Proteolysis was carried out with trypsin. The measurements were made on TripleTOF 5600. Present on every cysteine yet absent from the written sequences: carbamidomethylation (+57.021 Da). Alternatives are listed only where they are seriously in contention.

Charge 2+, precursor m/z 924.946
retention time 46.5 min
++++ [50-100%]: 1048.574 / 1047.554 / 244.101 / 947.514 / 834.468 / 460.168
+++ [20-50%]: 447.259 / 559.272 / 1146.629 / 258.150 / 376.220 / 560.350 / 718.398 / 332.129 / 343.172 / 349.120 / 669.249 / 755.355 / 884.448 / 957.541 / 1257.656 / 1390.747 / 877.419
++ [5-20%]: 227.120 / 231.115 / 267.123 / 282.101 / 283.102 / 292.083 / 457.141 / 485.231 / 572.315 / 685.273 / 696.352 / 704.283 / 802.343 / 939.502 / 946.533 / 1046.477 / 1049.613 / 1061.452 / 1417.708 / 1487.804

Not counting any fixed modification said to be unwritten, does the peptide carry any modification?
The answer is no.

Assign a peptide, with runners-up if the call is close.
DQTDDQVTIDSAIATQK
Confidence: confident

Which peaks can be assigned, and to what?
258.150 y2-NH3 | 376.220 y3 | 447.259 y4 | 460.168 b4 | 560.350 y5 | 718.398 y7 | 946.533 y9 | 1047.554 y10 | 1146.629 y11 | 1257.656 y12-NH3

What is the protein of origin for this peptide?
isocitrate dehydrogenase (NADP(+)) (A0A8C7NEA7), residues 328 to 344; number of other genes with the same peptide: 13.

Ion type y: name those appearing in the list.
y3, y4, y5, y7, y9, y10 and y11.

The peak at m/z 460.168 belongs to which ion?
m/z 460.168, ion b4, the first 4 residues (DQTD), charge 1+.